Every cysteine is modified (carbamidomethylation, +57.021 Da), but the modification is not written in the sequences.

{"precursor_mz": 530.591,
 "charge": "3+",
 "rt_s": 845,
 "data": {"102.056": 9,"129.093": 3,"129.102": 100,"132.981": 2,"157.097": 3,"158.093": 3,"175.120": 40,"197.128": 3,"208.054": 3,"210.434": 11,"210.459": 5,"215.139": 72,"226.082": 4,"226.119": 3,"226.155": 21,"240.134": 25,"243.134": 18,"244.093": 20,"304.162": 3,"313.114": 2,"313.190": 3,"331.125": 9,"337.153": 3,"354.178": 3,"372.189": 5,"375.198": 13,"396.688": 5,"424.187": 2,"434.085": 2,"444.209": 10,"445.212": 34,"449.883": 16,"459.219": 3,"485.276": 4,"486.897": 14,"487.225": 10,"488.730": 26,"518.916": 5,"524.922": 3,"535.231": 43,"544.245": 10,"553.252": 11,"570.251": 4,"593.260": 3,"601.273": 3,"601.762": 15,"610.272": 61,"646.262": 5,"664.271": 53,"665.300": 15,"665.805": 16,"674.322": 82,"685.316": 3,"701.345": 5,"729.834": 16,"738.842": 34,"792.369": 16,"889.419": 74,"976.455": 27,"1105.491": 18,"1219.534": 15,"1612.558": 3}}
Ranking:
1. LEKNESPKECAER (prob. 99%)
Formula: C64H108N20O25S | Calculated monoisotopic mass: 1588.7515 Da | Protein match: Hydrolase, NUDIX family (nudF, Q18B82) | Location: 78-90 | Residues whose order the peaks leave open: none
Peak identities:
175.12  y1
304.16  y2
375.20  y3
535.23  y4
664.27  y5
792.37  y6
396.69  y6^2+
889.42  y7
445.21  y7^2+
976.46  y8
488.73  y8^2+
1105.49  y9
553.25  y9^2+
1219.53  y10
610.27  y10^2+
674.32  y11^2+
449.88  y11^3+
738.84  y12^2+
243.13  b2
485.28  b4
701.35  b6
158.09  y1-17
646.26  y5-18
544.25  y9-18^2+
601.27  y10-18^2+
601.76  y10-17^2+
665.81  y11-17^2+
729.83  y12-18^2+
215.14  a2
524.92  parent-17^3+
226.08  int NE-18
226.16  int PK
244.09  int NE
313.11  int NES-18
313.19  int SPK
331.13  int NES
354.18  int EKN-18
372.19  int EKN
459.22  int KNES
102.06  E immonium

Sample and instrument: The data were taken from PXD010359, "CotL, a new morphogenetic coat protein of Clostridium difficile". The sample was prepared from Clostridioides difficile 630. Sample details: strain: 630; material: spores; extract: total spore proteins, urea 8 M. Proteins were subjected to digestion with trypsin. Data were collected with HCD fragmentation on Q Exactive HF.